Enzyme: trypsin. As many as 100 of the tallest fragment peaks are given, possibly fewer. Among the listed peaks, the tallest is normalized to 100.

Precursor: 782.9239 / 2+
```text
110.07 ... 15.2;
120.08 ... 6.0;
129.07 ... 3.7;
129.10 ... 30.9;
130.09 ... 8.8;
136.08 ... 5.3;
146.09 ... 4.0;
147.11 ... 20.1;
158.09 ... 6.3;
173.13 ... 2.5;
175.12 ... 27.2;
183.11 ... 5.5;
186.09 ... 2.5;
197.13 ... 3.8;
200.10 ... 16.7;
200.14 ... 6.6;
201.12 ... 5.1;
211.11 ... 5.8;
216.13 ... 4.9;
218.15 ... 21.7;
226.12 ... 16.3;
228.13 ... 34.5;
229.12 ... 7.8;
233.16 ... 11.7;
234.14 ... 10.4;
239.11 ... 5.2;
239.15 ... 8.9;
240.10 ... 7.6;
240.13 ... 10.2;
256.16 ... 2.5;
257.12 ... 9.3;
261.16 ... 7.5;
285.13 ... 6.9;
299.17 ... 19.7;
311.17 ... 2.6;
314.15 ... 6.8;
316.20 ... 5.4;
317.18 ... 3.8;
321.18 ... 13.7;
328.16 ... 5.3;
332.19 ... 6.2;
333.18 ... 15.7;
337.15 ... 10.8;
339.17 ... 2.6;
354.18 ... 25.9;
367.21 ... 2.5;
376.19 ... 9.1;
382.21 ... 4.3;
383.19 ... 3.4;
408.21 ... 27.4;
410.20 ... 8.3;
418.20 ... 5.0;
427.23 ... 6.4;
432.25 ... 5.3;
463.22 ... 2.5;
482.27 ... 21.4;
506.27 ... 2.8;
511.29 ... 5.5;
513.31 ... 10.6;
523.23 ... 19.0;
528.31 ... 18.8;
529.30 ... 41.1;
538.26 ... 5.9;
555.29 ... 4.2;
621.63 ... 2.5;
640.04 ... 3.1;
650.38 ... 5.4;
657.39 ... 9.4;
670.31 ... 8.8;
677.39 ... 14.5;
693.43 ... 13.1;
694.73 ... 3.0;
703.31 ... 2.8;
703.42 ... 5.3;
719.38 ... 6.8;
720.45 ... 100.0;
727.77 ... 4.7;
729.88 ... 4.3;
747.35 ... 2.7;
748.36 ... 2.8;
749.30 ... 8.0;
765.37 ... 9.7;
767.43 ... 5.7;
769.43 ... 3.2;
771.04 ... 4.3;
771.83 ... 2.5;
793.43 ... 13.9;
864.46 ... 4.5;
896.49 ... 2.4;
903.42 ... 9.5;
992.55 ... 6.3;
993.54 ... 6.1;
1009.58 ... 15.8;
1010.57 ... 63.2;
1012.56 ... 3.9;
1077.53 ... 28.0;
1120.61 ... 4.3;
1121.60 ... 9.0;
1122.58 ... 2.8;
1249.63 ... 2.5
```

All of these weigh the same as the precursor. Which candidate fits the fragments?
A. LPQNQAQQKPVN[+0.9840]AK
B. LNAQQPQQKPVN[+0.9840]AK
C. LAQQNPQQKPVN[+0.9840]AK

Result: B, LNAQQPQQKPVN[+0.9840]AK. Tally of matched b and y ions: 6 for A, 10 for B and 8 for C.

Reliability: 0.98
Identified fragments:
1010.57	y9
529.30	y5
228.13	b2
129.10	y1-H2O
354.18	internal QQP
218.15	y2
482.27	internal PQQK
147.11	y1
299.17	b3
333.18	y3
657.39	y6
1121.60	y10-NH3
130.09	y1-NH3
410.20	b4-NH3
314.15	internal NAQ
200.14	a2
427.23	b4
993.54	y9-NH3
538.26	b5-NH3
211.11	b2-NH3
328.16	internal AQQ
201.12	y2-NH3
555.29	b5
383.19	internal PVN[+0.9840]A
896.49	y8-NH3